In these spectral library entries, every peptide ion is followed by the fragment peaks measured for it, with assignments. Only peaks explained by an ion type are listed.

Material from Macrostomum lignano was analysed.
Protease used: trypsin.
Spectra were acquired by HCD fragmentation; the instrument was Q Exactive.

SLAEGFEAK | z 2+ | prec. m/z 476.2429
102.055(4) (E immonium);
120.081(14) (F immonium);
129.102(17) (y(1)-H2O);
130.086(4) (y(1)-NH3);
147.113(7) (y(1));
157.134(3) (internal-LA-CO);
173.092(5) (internal-AE-CO);
173.129(100) (a(2));
177.102(3) (internal-GF-CO);
185.129(2) (internal-LA);
200.140(3) (y(2)-H2O);
201.087(7) (internal-AE);
201.124(25) (b(2));
205.097(5) (internal-GF);
218.150(12) (y(2));
258.109(5) (internal-AEG);
272.160(3) (b(3));
277.118(3) (internal-FE);
329.182(6) (y(3)-H2O);
334.140(5) (internal-EGF);
347.192(5) (y(3));
405.177(4) (internal-AEGF);
494.262(3) (y(4));
551.283(13) (y(5));
662.316(3) (y(6)-H2O);
680.325(8) (y(6));
751.362(26) (y(7))
ID confidence: 99%

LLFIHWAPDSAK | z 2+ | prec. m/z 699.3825
110.072(77) (H immonium);
120.081(100) (F immonium);
129.102(49) (y(1)-H2O);
130.087(26) (y(1)-NH3);
147.113(43) (y(1));
159.092(12) (W immonium);
169.097(5) (internal-AP);
185.092(8) (internal-PD-CO);
199.181(84) (a(2));
200.140(16) (y(2)-H2O);
201.124(6) (y(2)-NH3);
213.088(18) (internal-PD);
218.151(15) (y(2));
227.176(92) (b(2));
233.165(23) (internal-LF-CO);
251.151(16) (internal-IH);
261.160(11) (internal-LF);
296.151(9) (internal-HW-CO);
300.118(6) (internal-PDS);
305.182(39) (y(3));
324.146(20) (internal-HW);
374.244(31) (b(3));
395.182(8) (internal-HWA);
398.219(16) (internal-FIH);
437.230(5) (internal-IHW);
456.222(28) (y(8)^2);
517.262(58) (y(5));
570.289(8) (y(6)-H2O);
584.299(6) (internal-FIHW);
588.299(36) (y(6));
596.393(7) (a(5));
624.388(8) (b(5));
774.379(32) (y(7));
810.462(6) (b(6));
911.437(20) (y(8))
ID confidence: 99%

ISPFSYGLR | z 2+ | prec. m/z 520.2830
120.081(35) (F immonium);
136.076(11) (Y immonium);
173.129(30) (a(2));
175.119(23) (y(1));
201.124(23) (b(2));
332.161(9) (internal-SPF);
345.225(10) (y(3));
411.219(8) (y(7)-H2O^2);
420.224(42) (y(7)^2);
508.288(18) (y(4));
595.321(100) (y(5));
742.389(69) (y(6));
839.442(58) (y(7));
926.473(11) (y(8))
ID confidence: 99%

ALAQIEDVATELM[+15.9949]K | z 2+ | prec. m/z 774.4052
101.072(20) (Q immonium);
102.056(8) (E immonium);
129.102(33) (y(1)-H2O);
130.087(8) (y(1)-NH3);
147.113(17) (y(1));
157.134(74) (a(2));
185.129(100) (b(2));
256.166(29) (b(3));
294.148(23) (y(2));
313.187(19) (internal-LAQ);
343.234(9) (y(3)-CH4SO);
384.225(32) (b(4));
407.232(19) (y(3));
536.275(14) (y(4));
573.326(12) (y(5)-CH4SO);
637.323(19) (y(5));
644.362(20) (y(6)-CH4SO);
708.360(29) (y(6));
743.433(10) (y(7)-CH4SO);
807.430(13) (y(7));
858.460(13) (y(8)-CH4SO);
922.458(17) (y(8));
987.503(33) (y(9)-CH4SO);
1051.498(37) (y(9));
1100.580(23) (y(10)-CH4SO);
1164.582(24) (y(10))
ID confidence: 99%

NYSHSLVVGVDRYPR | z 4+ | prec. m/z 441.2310
110.072(53) (H immonium);
112.087(6) (R-NH3 immonium);
129.103(98) (internal-VG-CO);
136.076(72) (Y immonium);
157.097(6) (internal-VG);
173.128(18) (internal-SL-CO);
175.119(28) (y(1));
197.103(11) (internal-SH-CO);
201.123(11) (internal-SL);
207.088(6) (internal-SH-H2O);
225.099(23) (internal-SH);
250.118(16) (a(2));
255.146(7) (y(2)-NH3);
272.171(10) (y(2));
296.172(46) (y(4)^2);
403.218(9) (y(6)^2);
431.731(84) (y(7)^2);
435.234(12) (y(3));
481.265(100) (y(8)^2);
530.800(24) (y(9)^2);
574.313(6) (y(4)-NH3);
587.341(11) (y(10)^2);
630.857(27) (y(11)^2);
689.334(13) (y(5)-NH3);
845.425(9) (y(7)-NH3)
ID confidence: 99%

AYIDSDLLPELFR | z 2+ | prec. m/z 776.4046
102.055(3) (E immonium);
120.081(37) (F immonium);
136.076(79) (Y immonium);
158.092(3) (y(1)-NH3);
175.119(27) (y(1));
199.108(3) (internal-PE-CO);
201.124(8) (internal-ID-CO);
203.067(4) (internal-DS);
207.113(100) (a(2));
227.103(8) (internal-PE);
229.118(13) (internal-ID);
235.108(48) (b(2));
300.083(3) (internal-DSD-H2O);
316.150(8) (internal-IDS);
318.094(8) (internal-DSD);
322.188(6) (y(2));
340.186(8) (internal-LPE);
342.202(3) (internal-DLL);
348.191(4) (b(3));
392.182(4) (internal-YID);
431.178(8) (internal-IDSD);
435.272(11) (y(3));
644.344(6) (y(5)-NH3);
661.368(61) (y(5));
774.452(17) (y(6));
887.536(15) (y(7));
1002.557(8) (y(8));
1089.597(12) (y(9));
1204.623(17) (y(10))
ID confidence: 99%